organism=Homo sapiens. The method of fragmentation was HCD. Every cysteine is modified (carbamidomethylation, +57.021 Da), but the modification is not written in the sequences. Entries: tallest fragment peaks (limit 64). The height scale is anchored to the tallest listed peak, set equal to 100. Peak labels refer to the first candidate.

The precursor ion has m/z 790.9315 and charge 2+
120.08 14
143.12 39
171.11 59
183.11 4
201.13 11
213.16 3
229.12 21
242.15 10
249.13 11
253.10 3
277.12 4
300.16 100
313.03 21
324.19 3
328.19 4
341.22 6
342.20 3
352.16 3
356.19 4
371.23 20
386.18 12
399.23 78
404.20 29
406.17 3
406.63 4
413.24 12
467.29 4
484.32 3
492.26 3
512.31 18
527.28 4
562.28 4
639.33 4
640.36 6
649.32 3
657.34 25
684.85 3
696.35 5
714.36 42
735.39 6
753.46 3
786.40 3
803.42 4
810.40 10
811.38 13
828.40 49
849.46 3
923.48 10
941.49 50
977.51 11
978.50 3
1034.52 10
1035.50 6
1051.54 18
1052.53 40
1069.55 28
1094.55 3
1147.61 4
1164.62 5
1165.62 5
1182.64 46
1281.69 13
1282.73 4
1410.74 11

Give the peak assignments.
y3 +HTF = 404.20, y6 +PGV = 657.34, y7 +G = 714.36, y8 +N = 828.40, y9 +L = 941.49, y10 +Q = 1069.55, y11 +I = 1182.64, y12 +V = 1281.69, y13 +E = 1410.74, b2 +AV = 171.11, b3 +E = 300.16, b4 +V = 399.23, b5 +I = 512.31, b7 +QL = 753.46, y2-H2O = 249.13, y3-H2O = 386.18, y6-H2O = 639.33, y7-H2O = 696.35, y8-H2O = 810.40, y8-NH3 = 811.38, y9-H2O = 923.48, y10-H2O = 1051.54, y10-NH3 = 1052.53, y11-H2O = 1164.62, y11-NH3 = 1165.62, a2 = 143.12, a4 = 371.23, a5 = 484.32, internal VE-CO = 201.13, internal VI = 213.16, internal VE = 229.12, internal IQ = 242.15, internal EVI-H2O = 324.19, internal VEV = 328.19, internal VIQ = 341.22, internal EVI = 342.20, internal PGVHT = 492.26, imm F = 120.08

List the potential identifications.
AVEVIQLNGPGVHTF (almost certain, 99%)

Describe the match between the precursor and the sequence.
Error in ppm: +8.0 (calculated m/z 790.9252).

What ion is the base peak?
At m/z 300.16: b3, corresponding to the first 3 residues (AVE), charge 1+.

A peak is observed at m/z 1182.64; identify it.
m/z 1182.64 corresponds to y11, i.e. the last 11 residues (IQLNGPGVHTF), charge 1+.

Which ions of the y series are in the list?
y3, y6, y7, y8, y9, y10, y11, y12 and y13.